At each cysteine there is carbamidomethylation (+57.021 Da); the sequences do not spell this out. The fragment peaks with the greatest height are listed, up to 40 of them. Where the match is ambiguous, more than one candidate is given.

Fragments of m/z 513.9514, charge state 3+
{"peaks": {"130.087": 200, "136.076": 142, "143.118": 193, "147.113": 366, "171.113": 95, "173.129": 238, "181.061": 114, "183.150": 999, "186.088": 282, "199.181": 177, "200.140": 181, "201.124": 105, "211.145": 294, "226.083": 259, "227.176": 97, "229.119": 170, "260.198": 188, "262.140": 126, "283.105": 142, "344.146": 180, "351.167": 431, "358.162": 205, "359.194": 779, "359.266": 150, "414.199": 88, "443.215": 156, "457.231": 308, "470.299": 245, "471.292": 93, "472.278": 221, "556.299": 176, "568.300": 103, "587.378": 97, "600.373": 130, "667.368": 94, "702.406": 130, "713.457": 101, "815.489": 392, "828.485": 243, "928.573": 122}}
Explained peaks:
* 130.09 = y1-NH3
* 147.11 = y1
* 226.08 = b2-H2O
* 262.14 = y2
* 283.11 = b3-H2O
* 359.19 = y3
* 414.20 = b4
* 470.30 = int. IDIK
* 471.29 = y8++
* 472.28 = y4
* 600.37 = y5
* 713.46 = y6
* 828.49 = y7
Match: ENGLANIDIKIPDK
Match probability: 0.99
Not ruled out: n/a
Elemental formula: C67H114N18O23
Monoisotopic mass: 1538.8304 Da
Explained intensity: 34%
Bonds covered: 9 of 13
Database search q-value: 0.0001
Stretches of unproven order: E1-L4, A5-N6

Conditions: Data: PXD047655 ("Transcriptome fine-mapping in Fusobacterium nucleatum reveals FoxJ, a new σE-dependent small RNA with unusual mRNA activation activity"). Species of origin: Fusobacterium nucleatum subsp. nucleatum ATCC 23726. Experimental condition: strain: ATCC 23726; material: cells; genome: NZ_CP028109.1. Peptides were generated by digestion with trypsin. Spectra were acquired by HCD fragmentation; the instrument was Orbitrap Fusion.